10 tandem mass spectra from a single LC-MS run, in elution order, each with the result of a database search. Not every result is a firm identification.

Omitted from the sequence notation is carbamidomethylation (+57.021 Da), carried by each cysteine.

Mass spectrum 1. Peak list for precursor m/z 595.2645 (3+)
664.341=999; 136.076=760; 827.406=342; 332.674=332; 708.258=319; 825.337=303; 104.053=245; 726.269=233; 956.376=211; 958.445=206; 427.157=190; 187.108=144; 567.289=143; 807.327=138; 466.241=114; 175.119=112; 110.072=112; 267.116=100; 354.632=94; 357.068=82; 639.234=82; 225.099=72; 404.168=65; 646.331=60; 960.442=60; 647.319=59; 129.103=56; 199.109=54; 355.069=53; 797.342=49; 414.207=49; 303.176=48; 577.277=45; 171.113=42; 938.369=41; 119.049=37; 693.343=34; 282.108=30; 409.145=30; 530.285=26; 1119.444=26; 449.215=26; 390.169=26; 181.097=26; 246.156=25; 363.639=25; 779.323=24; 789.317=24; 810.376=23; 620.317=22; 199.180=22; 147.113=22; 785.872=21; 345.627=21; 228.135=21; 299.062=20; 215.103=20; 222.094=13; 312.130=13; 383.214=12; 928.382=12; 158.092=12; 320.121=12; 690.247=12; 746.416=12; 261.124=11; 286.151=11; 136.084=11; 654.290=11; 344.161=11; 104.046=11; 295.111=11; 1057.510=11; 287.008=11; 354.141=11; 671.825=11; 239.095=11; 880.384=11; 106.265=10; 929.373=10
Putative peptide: HSSDPDSVMYPTYGAR at M+1
How sure: 99%
Chemical formula: C76H111N21O27S
Residues the ladder does not order: H1-S2, P5-D6
Annotated peaks:
y1 +R: 175.119
y2 +A: 246.156
y3 +G: 303.176
y4 +Y: 466.241
y5 +T: 567.289
y6 +P: 664.341
y6^2+: 332.674
y7 +Y: 827.406
y7^2+: 414.207
y8 +M: 958.445
y9 +V: 1057.510
b2 +HS: 225.099
b3 +S: 312.130
b4 +D: 427.157
b6 +PD: 639.234
b6^2+: 320.121
b7 +S: 726.269
b7^2+: 363.639
b8 +V: 825.337
b9 +M: 956.376
b10 +Y: 1119.444
y1-NH3: 158.092
y3-NH3: 286.151
y4-NH3: 449.215
y6-H2O: 646.331
y6-NH3: 647.319
y7-NH3: 810.376
b2-H2O^2+: 104.046
b4-H2O: 409.145
b7-H2O: 708.258
b7-H2O^2+: 354.632
b8-H2O: 807.327
b8-H2O^2+: 404.168
b9-H2O: 938.369
a8: 797.342
a9: 928.382
int(PT-CO): 171.113
int(PT-H2O): 181.097
int(SV): 187.108
int(PT): 199.109
int(YP): 261.124
int(MY-CO): 267.116
int(MY): 295.111
M immonium: 104.053
H immonium: 110.072
Y immonium: 136.076

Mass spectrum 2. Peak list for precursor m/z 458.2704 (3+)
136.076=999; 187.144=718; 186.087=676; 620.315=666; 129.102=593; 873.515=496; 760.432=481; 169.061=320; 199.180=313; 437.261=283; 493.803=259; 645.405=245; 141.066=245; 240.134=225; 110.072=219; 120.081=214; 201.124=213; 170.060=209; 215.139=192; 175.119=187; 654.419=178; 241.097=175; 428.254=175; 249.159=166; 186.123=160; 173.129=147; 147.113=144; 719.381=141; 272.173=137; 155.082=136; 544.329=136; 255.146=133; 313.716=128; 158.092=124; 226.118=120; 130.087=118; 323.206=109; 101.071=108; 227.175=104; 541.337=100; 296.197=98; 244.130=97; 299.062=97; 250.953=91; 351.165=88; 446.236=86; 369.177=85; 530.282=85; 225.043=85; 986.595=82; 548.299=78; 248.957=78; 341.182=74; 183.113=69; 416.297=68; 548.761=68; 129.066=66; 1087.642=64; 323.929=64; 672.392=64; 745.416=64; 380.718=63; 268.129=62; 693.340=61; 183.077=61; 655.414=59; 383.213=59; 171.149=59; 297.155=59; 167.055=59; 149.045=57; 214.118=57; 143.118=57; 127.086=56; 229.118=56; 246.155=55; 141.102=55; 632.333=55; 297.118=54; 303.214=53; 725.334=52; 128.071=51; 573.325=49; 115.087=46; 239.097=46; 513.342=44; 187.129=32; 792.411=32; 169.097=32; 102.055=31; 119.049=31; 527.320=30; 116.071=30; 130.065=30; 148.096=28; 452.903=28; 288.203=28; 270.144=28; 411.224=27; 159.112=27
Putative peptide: ANVTILDTQIRK at M+1
How sure: 99%
Chemical formula: C59H106N18O19
Residues the ladder does not order: A1-N2, T8-Q9
Annotated peaks:
y1 +K: 147.113
y2 +R: 303.214
y3 +I: 416.297
y5 +TQ: 645.405
y5^2+: 323.206
y6 +D: 760.432
y6^2+: 380.718
y7 +L: 873.515
y7^2+: 437.261
y8 +I: 986.595
y8^2+: 493.803
y9 +T: 1087.642
y9^2+: 544.329
b2 +AN: 186.087
y1-H2O: 129.102
y1-NH3: 130.087
y7-H2O^2+: 428.254
b2-NH3: 169.061
b3-NH3: 268.129
b4-NH3: 369.177
a2: 158.092
Q immonium: 101.071

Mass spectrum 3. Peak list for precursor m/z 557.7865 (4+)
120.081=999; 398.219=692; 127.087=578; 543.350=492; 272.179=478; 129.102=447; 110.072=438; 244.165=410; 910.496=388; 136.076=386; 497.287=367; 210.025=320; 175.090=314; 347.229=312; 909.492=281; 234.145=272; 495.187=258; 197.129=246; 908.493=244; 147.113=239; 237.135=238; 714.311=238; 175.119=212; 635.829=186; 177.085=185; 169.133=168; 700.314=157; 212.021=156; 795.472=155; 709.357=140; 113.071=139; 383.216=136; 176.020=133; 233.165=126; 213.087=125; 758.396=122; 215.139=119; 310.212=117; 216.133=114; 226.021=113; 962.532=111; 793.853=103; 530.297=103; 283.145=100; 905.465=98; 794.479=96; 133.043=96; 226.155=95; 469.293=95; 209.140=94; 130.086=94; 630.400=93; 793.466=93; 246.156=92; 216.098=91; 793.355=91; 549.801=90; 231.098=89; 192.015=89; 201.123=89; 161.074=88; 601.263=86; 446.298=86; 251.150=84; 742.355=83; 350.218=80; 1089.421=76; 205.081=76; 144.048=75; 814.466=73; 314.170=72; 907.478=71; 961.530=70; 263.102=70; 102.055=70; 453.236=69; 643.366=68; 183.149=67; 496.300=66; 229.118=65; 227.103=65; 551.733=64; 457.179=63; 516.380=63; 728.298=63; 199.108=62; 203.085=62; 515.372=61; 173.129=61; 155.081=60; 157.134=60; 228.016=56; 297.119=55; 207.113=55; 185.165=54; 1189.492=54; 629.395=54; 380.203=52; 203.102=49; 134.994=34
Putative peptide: FLHVPDTFDGHFDGVPVLSK at M+1
How sure: 99%
Chemical formula: C105H151N25O29
Residues the ladder does not order: F1-H3, P5-F8, D9-G10, D13-G14
Annotated peaks:
y1 +K: 147.113
y2 +S: 234.145
y3 +L: 347.229
y4 +V: 446.298
y5 +P: 543.350
y5^2+: 272.179
y8 +DGV: 814.466
y9 +F: 961.530
y10^2+ +H: 549.801
y12^2+ +DG: 635.829
b3 +FLH: 398.219
b4 +V: 497.287
b14^2+: 793.355
y1-H2O: 129.102
y1-NH3: 130.086
y2-H2O: 216.133
y4-NH3^2+: 215.139
a2: 233.165
a4: 469.293
int(PVL): 310.212
int(LHV): 350.218
H immonium: 110.072
F immonium: 120.081
b14^2+ isotope: 793.853
y9 isotope: 962.532

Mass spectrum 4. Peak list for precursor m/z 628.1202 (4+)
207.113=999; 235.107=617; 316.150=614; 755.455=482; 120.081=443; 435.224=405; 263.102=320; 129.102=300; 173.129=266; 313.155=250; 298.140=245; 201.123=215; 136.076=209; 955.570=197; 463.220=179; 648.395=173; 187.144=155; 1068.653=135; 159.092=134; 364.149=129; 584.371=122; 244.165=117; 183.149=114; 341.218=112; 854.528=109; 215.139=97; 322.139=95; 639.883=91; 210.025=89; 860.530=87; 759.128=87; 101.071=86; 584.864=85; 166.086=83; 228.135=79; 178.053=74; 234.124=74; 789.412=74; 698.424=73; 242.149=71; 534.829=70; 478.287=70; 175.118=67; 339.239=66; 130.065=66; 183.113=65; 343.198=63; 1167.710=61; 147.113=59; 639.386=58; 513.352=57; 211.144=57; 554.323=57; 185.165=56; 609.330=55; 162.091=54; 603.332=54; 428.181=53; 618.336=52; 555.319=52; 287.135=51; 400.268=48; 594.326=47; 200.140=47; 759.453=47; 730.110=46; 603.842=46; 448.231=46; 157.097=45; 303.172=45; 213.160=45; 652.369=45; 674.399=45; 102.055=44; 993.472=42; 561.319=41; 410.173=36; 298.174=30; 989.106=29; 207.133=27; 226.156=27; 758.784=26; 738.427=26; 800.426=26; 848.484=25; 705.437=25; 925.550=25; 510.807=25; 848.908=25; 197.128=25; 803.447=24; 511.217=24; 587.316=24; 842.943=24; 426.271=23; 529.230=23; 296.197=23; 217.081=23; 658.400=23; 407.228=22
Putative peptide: SFSPLKEPITIQVLTVGNALRPK at M+1
How sure: 99%
Chemical formula: C115H194N30O32
Residues the ladder does not order: S1-F2, P4-L5, K6-E7, P8-I11, N18-A19
Annotated peaks:
y1 +K: 147.113
y2 +P: 244.165
y3 +R: 400.268
y4 +L: 513.352
y6 +NA: 698.424
y7 +G: 755.455
y8 +V: 854.528
y9 +T: 955.570
y9^2+: 478.287
y10 +L: 1068.653
y10^2+: 534.829
y11 +V: 1167.710
y11^2+: 584.371
y12^2+ +Q: 648.395
y16^2+: 860.530
y18^2+ +KE: 989.106
y21^3+ +SPL: 758.784
b2 +SF: 235.107
b3 +S: 322.139
b7: 789.412
y1-H2O: 129.102
y2-H2O: 226.156
y7-NH3: 738.427
y12-H2O^2+: 639.386
y12-NH3^2+: 639.883
b8-NH3^2+: 435.224
a2: 207.113
int(VG): 157.097
int(TV-CO): 173.129
int(TV-H2O): 183.113
int(PL-CO): 183.149
int(VL-CO): 185.165
int(IT-CO): 187.144
int(IT-H2O): 197.128
int(QV-CO): 200.140
int(TV): 201.123
int(PL): 211.144
int(VL): 213.160
int(IT): 215.139
int(QV): 228.135
int(IQ): 242.149
int(SPL): 298.174
int(PLK): 339.239
int(IQV): 341.218
int(TIQ): 343.198
int(SPLK): 426.271
Q immonium: 101.071
E immonium: 102.055
F immonium: 120.081

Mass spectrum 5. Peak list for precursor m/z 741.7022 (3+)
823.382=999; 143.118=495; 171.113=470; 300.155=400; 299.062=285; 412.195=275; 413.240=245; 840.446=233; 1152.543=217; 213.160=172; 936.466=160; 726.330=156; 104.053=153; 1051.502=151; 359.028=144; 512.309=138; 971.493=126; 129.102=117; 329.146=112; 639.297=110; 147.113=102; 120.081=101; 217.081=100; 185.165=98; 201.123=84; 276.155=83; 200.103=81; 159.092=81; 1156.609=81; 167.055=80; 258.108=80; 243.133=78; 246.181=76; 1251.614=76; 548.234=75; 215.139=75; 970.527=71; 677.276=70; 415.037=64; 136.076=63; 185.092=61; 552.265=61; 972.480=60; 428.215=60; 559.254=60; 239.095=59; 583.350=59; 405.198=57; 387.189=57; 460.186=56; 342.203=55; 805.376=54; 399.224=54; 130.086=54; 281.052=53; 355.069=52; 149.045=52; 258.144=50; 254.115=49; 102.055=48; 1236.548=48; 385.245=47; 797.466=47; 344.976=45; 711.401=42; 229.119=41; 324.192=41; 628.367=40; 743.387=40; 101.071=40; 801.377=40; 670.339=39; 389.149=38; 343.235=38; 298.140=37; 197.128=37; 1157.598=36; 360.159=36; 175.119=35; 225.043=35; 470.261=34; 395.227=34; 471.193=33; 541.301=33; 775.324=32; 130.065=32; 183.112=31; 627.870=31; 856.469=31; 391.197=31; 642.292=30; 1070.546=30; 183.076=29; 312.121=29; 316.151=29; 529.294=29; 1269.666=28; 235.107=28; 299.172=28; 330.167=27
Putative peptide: AVEIVAQEMVTDLPSSFEEK at M+1
How sure: 99%
Chemical formula: C97H156N22O35S
Residues the ladder does not order: A1-V2
Annotated peaks:
y1 +K: 147.113
y2 +E: 276.155
y3 +E: 405.198
y4 +F: 552.265
y5 +S: 639.297
y6 +S: 726.330
y7 +P: 823.382
y7^2+: 412.195
y8 +L: 936.466
y9 +D: 1051.502
y10 +T: 1152.543
y11 +V: 1251.614
b2 +AV: 171.113
b3 +E: 300.155
b4 +I: 413.240
b5 +V: 512.309
b6 +A: 583.350
b7 +Q: 711.401
b8 +E: 840.446
b9 +M: 971.493
b10 +V: 1070.546
y1-H2O: 129.102
y1-NH3: 130.086
y2-H2O: 258.144
y3-H2O: 387.189
y7-H2O: 805.376
b4-H2O: 395.227
a2: 143.118
a4: 385.245
int(VT-H2O): 183.112
int(PS): 185.092
int(IV-CO): 185.165
int(AQ): 200.103
int(VT): 201.123
int(IV): 213.160
int(EI-CO): 215.139
int(TD): 217.081
int(VE): 229.119
int(SF): 235.107
int(EI): 243.133
int(QE): 258.108
int(VTD-H2O): 298.140
int(VAQ): 299.172
int(VTD): 316.151
int(VEI-H2O): 324.192
int(AQE): 329.146
int(TDL): 330.167
int(VEI): 342.203
int(EMV): 360.159
int(QEM): 389.149
int(VAQE): 428.215
int(AQEM): 460.186
int(PSSFE): 548.234
int(PSSFEE): 677.276
Q immonium: 101.071
E immonium: 102.055
M immonium: 104.053
F immonium: 120.081

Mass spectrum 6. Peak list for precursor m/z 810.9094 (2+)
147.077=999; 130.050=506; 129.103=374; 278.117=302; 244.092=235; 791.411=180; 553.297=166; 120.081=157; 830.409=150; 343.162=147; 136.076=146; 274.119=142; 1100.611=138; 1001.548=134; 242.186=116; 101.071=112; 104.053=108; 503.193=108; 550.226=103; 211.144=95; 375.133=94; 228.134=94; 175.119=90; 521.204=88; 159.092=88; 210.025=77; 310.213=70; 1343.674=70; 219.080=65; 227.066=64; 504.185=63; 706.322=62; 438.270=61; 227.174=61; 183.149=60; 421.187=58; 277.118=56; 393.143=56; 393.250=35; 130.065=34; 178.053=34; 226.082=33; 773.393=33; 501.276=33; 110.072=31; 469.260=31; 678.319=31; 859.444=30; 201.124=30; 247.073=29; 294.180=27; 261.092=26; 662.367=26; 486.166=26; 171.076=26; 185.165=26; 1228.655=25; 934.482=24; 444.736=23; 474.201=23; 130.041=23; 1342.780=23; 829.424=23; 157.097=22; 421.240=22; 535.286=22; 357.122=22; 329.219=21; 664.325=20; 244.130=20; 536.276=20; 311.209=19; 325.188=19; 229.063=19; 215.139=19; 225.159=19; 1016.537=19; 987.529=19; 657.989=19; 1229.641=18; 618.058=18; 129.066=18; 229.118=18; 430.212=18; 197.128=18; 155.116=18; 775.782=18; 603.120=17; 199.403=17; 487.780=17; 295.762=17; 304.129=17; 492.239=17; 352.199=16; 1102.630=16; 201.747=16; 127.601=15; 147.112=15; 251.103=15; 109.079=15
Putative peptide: LKSWFEPLVQDMQ
How sure: 99%
Chemical formula: C75H113N17O21S
Residues the ladder does not order: L1-K2, W4-F5
Annotated peaks:
y1 +Q: 147.077
y2 +M: 278.117
y3 +D: 393.143
y4 +Q: 521.204
y7 +PLV: 830.409
b2 +LK: 242.186
b3 +S: 329.219
b5 +WF: 662.367
b6 +E: 791.411
b7^2+ +P: 444.736
b8 +L: 1001.548
b8^2+: 501.276
b9 +V: 1100.611
b10 +Q: 1228.655
y1-H2O: 129.066
y1-NH3: 130.050
y2-NH3: 261.092
y3-H2O: 375.133
y4-H2O: 503.193
y4-NH3: 504.185
b2-NH3: 225.159
b3-H2O: 311.209
b6-H2O: 773.393
int(PL-CO): 183.149
int(PL): 211.144
int(DM-CO): 219.080
int(VQ): 228.134
int(QD): 244.092
int(DM): 247.073
int(SW): 274.119
int(FE): 277.118
int(PLV): 310.213
int(VQD): 343.162
int(SWF): 421.187
int(PLVQ): 438.270
int(VQDM): 474.201
int(SWFE): 550.226
int(PLVQD): 553.297
Q immonium: 101.071
M immonium: 104.053
F immonium: 120.081
W immonium: 159.092

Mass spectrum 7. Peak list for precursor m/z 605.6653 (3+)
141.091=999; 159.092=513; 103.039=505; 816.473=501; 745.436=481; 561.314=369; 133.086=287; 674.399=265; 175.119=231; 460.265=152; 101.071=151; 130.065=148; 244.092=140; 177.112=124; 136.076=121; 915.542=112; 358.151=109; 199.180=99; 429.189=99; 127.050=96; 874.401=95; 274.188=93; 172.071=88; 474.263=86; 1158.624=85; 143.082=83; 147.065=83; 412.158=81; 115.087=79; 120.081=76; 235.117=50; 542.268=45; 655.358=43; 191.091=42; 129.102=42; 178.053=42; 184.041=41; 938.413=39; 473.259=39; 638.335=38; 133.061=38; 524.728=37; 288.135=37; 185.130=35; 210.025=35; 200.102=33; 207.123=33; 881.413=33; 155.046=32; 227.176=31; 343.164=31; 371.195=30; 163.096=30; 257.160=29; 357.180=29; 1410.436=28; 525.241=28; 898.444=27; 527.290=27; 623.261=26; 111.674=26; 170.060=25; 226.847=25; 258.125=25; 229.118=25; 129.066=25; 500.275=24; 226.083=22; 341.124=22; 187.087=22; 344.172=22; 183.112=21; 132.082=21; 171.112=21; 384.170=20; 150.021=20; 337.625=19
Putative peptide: GNWALLDQVAALTWVR at M+2
How sure: 99%
Chemical formula: C84H129N23O22
Residues the ladder does not order: G1-N2, D7-Q8
Annotated peaks:
y1 +R: 175.119
y2 +V: 274.188
y3 +W: 460.265
y4 +T: 561.314
y5 +L: 674.399
y6 +A: 745.436
y7 +A: 816.473
y8 +V: 915.542
y10 +DQ: 1158.624
b2 +GN: 172.071
b3 +W: 358.151
b4 +A: 429.189
b5 +L: 542.268
b6 +L: 655.358
b8 +DQ: 898.444
y2-NH3: 257.160
b2-NH3: 155.046
b3-NH3: 341.124
b4-NH3: 412.158
b5-NH3: 525.241
b6-NH3: 638.335
b8-NH3: 881.413
int(AA-CO): 115.087
int(AA): 143.082
int(VA): 171.112
int(AL): 185.130
int(LL-CO): 199.180
int(LL): 227.176
int(LD): 229.118
int(DQ): 244.092
int(WA): 258.125
int(TW): 288.135
int(DQV): 343.164
int(LDQ): 357.180
Q immonium: 101.071
W immonium: 159.092

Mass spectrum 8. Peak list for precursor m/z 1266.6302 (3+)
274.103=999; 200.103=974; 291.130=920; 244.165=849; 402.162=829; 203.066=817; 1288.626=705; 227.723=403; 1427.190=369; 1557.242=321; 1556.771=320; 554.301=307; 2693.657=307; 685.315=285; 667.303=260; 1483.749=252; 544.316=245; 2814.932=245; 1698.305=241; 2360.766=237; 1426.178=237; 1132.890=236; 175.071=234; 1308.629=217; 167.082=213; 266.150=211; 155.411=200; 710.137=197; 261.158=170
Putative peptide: SDAQPSVFLFQPSLDELHTGSASIVCILNDFYPK at M+2
How sure: 60%
Annotated peaks:
y2 +PK: 244.165
y4 +FY: 554.301
b2 +SD: 203.066
b3 +A: 274.103
b4 +Q: 402.162
b7 +PSV: 685.315
b7-H2O: 667.303
a2: 175.071
int(AQ): 200.103
int(FL): 261.158
int(PSVFL): 544.316

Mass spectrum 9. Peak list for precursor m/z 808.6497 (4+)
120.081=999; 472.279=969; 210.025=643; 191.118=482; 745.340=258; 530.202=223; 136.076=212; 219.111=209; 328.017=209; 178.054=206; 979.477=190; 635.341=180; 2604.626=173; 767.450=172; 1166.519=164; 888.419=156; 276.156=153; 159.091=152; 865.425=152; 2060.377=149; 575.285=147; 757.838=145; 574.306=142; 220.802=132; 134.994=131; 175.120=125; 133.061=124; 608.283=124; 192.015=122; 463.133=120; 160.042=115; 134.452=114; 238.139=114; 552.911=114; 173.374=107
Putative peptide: AFAADVANQLATDAVQIFGGSGFNTEYPVEK at M+1
How sure: 90%
Chemical formula: C145H216N36O48
Residues the ladder does not order: A1-F2, A3-V6, A7-Q9, L10-F23, T25-E26, P28-V29, E30-K31
Annotated peaks:
y2 +EK: 276.156
y4 +PV: 472.279
y5 +Y: 635.341
y7 +TE: 865.425
y8 +N: 979.477
b2 +AF: 219.111
b6: 575.285
b9 +ANQ: 888.419
y10-NH3: 1166.519
y14-NH3^2+: 757.838
a2: 191.118
F immonium: 120.081
Y immonium: 136.076

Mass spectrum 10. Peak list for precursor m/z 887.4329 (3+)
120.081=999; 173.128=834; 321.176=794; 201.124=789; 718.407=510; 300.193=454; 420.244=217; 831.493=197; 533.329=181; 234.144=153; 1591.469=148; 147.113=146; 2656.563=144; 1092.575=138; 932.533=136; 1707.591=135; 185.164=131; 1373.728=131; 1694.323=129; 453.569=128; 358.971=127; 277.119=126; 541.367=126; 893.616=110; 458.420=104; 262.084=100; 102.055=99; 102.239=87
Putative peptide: TVVLSDDDFLGEFECTLGQIVSSK at M+1
How sure: 90%
Chemical formula: C116H183N27O42S
Residues the ladder does not order: T1-V2, L4-E14, G18-Q19
Annotated peaks:
y1 +K: 147.113
y2 +S: 234.144
y3 +S: 321.176
y4 +V: 420.244
y5 +I: 533.329
y7 +GQ: 718.407
y8 +L: 831.493
y9 +T: 932.533
y10 +C: 1092.575
b2 +TV: 201.124
b3 +V: 300.193
a2: 173.128
int(CT): 262.084
int(EF): 277.119
E immonium: 102.055
F immonium: 120.081

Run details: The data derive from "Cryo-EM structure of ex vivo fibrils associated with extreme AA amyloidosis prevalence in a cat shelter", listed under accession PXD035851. The sample originates from Felis catus. AA amyloid fibrils were extracted post-mortem from the kidney of a domestic short hair cat that died of renal failure in a shelter with high AA amyloidosis prevalence. The fibril extract was analysed by cryo-EM for structure and by LC-MS/MS to identify the fibril protein (serum amyloid A). There is a single proteomics run and no comparison groups. Recorded for this sample: strain: domestic short hair; material: kidney; health: AA amyloidosis with renal failure; setting: animal shelter. Digestion protease: trypsin. Spectra were recorded on Q Exactive using HCD fragmentation.